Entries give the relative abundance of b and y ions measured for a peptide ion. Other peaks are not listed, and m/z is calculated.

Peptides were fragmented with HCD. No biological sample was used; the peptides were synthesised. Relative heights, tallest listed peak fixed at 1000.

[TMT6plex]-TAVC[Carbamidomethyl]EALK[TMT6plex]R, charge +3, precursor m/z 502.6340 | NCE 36
175.119/750 = y(1)
266.692/30 = y(2)++
323.234/50 = y(3)++
331.218/150 = b(1)
358.753/1000 = y(4)++
402.255/350 = b(2)
423.274/80 = y(5)++
501.323/670 = b(3)
532.377/30 = y(2)
552.823/130 = y(7)++
588.342/410 = y(8)++
661.354/290 = b(4)
666.391/610 = b(8)++
716.498/60 = y(4)
790.397/530 = b(5)
845.541/40 = y(5)
861.434/280 = b(6)
974.518/110 = b(7)
1005.571/110 = y(6)
1104.640/40 = y(7)

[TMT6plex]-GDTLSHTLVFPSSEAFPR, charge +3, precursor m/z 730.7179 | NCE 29
175.119/50 = y(1)
272.172/30 = y(2)
402.219/50 = b(2)
419.240/20 = y(3)
420.724/300 = b(6)++
445.722/80 = y(8)++
471.248/940 = b(7)++
490.277/80 = y(4)
503.266/30 = b(3)
527.790/440 = b(8)++
577.324/460 = b(9)++
616.350/100 = b(4)
650.859/100 = b(10)++
703.382/300 = b(5)
706.352/30 = y(6)
744.386/10 = y(13)++
793.384/110 = y(7)
840.441/50 = b(6)
850.938/10 = b(14)++
886.457/10 = b(15)++
890.437/1000 = y(8)
941.489/20 = b(7)
1037.505/680 = y(9)
1054.573/20 = b(8)
1136.573/390 = y(10)
1153.641/30 = b(9)
1249.658/210 = y(11)
1300.710/30 = b(10)
1350.705/110 = y(12)

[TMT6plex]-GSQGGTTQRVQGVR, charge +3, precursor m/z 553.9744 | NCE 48
175.119/1000 = y(1)
274.187/50 = y(2)
287.192/150 = b(1)
331.209/250 = y(3)
357.722/40 = y(6)++
374.224/330 = b(2)
421.751/30 = y(7)++
459.267/260 = y(4)
472.275/40 = y(8)++
502.282/270 = b(3)
551.794/100 = b(9)++
558.336/310 = y(5)
559.304/250 = b(4)
616.325/330 = b(5)
643.850/40 = y(12)++
665.357/60 = b(11)++
717.373/110 = b(6)
743.402/40 = b(13)++
818.421/50 = b(7)
946.479/40 = b(8)

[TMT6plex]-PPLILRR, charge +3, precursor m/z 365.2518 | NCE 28
166.114/20 = y(2)++
175.119/1000 = y(1)
222.656/110 = y(3)++
279.198/130 = y(4)++
327.223/530 = b(1)
331.220/120 = y(2)
335.740/10 = y(5)++
384.266/220 = y(6)++
424.276/70 = b(2)
444.304/360 = y(3)
460.318/600 = b(6)++
537.360/820 = b(3)
557.388/130 = y(4)
650.444/150 = b(4)
670.472/30 = y(5)
763.528/50 = b(5)
767.525/100 = y(6)

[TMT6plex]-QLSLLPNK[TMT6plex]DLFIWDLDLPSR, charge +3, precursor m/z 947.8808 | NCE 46
120.081/60 = Imm-F
175.119/280 = y(1)
262.151/30 = y(2)
358.229/630 = b(1)
359.204/240 = y(3)
471.313/250 = b(2)
472.288/1000 = y(4)
558.345/580 = b(3)
587.315/60 = y(5)
671.429/280 = b(4)
700.399/200 = y(6)
734.450/160 = b(9)++
784.513/140 = b(5)
790.992/20 = b(10)++
815.426/20 = y(7)
864.527/20 = b(11)++
1001.505/20 = y(8)
1261.658/20 = y(10)
1374.742/30 = y(11)

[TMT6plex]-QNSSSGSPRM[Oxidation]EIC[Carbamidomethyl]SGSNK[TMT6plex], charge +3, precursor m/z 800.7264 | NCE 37
358.229/1000 = b(1)
376.276/667 = y(1)
472.272/333 = b(2)
565.791/333 = b(9)++
634.372/667 = y(4)
721.404/667 = y(5)
790.389/333 = b(6)
877.421/1000 = b(7)
881.435/1000 = y(6)
994.519/333 = y(7)
1123.562/667 = y(8)

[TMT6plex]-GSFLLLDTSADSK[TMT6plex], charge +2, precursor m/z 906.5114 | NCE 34
287.192/90 = b(1)
374.224/140 = b(2)
376.276/130 = y(1)
463.308/1000 = y(2)
521.292/310 = b(3)
578.335/130 = y(3)
634.376/500 = b(4)
649.372/90 = y(4)
736.404/140 = y(5)
747.460/460 = b(5)
837.452/480 = y(6)
860.544/270 = b(6)
952.478/280 = y(7)
975.571/460 = b(7)
1065.562/250 = y(8)
1076.619/70 = b(8)
1163.651/40 = b(9)
1178.647/180 = y(9)
1234.688/20 = b(10)
1291.731/70 = y(10)
1349.715/270 = b(11)
1436.747/20 = b(12)
1438.799/30 = y(11)
1525.831/20 = y(12)

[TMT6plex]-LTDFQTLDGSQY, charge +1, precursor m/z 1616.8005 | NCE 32
343.254/240 = b(1)
444.302/150 = b(2)
559.329/1000 = b(3)
706.397/300 = b(4)
834.456/400 = b(5)
935.504/310 = b(6)
1048.588/120 = b(7)
1163.615/410 = b(8)
1220.636/60 = b(9)
1307.668/80 = b(10)

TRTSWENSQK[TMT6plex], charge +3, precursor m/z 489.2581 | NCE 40
258.156/120 = b(2)
316.661/30 = b(5)++
359.204/60 = b(3)
376.276/1000 = y(1)
417.730/20 = y(5)++
446.236/320 = b(4)
504.334/220 = y(2)
591.366/180 = y(3)
632.315/290 = b(5)
705.409/60 = y(4)
761.358/270 = b(6)
875.401/90 = b(7)
962.433/30 = b(8)

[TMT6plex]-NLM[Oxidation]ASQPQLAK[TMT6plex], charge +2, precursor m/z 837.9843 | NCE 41
344.213/1000 = b(1)
376.276/610 = y(1)
447.313/520 = y(2)
457.297/610 = b(2)
560.397/320 = y(3)
604.333/120 = b(3)
675.370/60 = b(4)
688.456/90 = y(4)
762.402/60 = b(5)
785.508/930 = y(5)
890.460/60 = b(6)
913.567/70 = y(6)
1000.599/100 = y(7)
1071.636/80 = y(8)